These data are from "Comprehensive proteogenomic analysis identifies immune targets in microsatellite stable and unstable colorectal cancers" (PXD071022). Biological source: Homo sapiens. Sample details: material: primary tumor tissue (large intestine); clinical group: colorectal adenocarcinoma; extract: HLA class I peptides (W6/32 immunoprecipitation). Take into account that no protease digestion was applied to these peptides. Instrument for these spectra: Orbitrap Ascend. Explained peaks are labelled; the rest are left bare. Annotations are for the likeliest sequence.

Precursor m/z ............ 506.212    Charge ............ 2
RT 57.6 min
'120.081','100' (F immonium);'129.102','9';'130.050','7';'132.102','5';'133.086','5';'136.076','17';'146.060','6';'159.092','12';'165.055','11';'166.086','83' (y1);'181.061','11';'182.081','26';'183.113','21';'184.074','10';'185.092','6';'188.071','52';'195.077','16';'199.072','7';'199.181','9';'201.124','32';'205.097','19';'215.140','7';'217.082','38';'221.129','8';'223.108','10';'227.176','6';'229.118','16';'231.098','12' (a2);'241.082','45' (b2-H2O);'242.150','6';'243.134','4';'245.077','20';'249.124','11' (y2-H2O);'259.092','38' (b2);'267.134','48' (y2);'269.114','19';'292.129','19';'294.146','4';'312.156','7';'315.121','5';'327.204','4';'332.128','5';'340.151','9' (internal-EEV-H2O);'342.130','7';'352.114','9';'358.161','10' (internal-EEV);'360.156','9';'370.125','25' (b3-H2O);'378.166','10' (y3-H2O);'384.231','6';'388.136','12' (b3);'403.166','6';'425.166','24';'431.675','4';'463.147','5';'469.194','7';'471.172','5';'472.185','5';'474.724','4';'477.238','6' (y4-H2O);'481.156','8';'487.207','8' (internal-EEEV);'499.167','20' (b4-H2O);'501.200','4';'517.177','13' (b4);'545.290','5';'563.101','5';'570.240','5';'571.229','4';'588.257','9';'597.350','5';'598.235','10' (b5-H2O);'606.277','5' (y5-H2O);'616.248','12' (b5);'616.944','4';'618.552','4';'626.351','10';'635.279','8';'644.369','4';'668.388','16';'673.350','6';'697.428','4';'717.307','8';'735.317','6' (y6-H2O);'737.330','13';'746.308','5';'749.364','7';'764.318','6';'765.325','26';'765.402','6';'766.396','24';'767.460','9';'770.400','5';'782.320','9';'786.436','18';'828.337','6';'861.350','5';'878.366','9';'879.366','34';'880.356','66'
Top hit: EEEEVETF
Estimated confidence: very strong, 99%
Modified residues: none
Formula: C43H62N8O20
Theoretical neutral mass: 1010.4080 Da
Share of listed intensity explained: 35%
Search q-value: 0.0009
Observed mass: 1010.409 Da
Stretches of unproven order: none